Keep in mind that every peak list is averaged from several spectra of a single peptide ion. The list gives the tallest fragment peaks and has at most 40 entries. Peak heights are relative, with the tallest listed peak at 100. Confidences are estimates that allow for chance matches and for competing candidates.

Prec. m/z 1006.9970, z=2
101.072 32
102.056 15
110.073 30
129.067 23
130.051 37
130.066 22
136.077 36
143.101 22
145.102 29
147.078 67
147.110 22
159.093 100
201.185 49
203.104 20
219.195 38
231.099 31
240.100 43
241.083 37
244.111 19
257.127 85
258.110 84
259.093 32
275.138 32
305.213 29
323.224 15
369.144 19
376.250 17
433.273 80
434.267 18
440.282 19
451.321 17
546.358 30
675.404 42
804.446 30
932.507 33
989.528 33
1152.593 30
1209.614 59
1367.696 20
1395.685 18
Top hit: [iTRAQ8plex]-QLEEQGYGWLTEQQ - almost certain
Mods: an iTRAQ 8-plex tag on the N-terminus
Formula: C82[13C]7H133N22[15N]O30
Explained intensity: 75%
Backbone bonds with an ion: 11 of 13
From protein: Probable ATP-dependent transporter SufC (sufC, P77499)
Protein's organism: Escherichia coli
Order taken from the database: L10-E12
Identified fragments:
101.072 32 immonium Q
102.056 15 immonium E
110.073 30 ?
129.067 23 y_1-H2O
130.051 37 y_1-NH3
130.066 22 ?
136.077 36 immonium Y
143.101 22 ?
145.102 29 ?
147.078 67 y_1
147.110 22 ?
159.093 100 immonium W
201.185 49 ?
203.104 20 internal-TE-CO
219.195 38 ?
231.099 31 internal-TE
240.100 43 ?
241.083 37 internal-EE-H2O
244.111 19 internal-GW
257.127 85 y_2-H2O
258.110 84 y_2-NH3
259.093 32 internal-EE
275.138 32 y_2
305.213 29 tag ion
323.224 15 ?
369.144 19 ?
376.250 17 ?
433.273 80 b_1
434.267 18 ?
440.282 19 ?
451.321 17 ?
546.358 30 b_2
675.404 42 b_3
804.446 30 b_4
932.507 33 b_5
989.528 33 b_6
1152.593 30 b_7
1209.614 59 b_8
1367.696 20 a_9
1395.685 18 b_9

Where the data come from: Source organism: Escherichia coli. The experiment used HCD for fragmentation.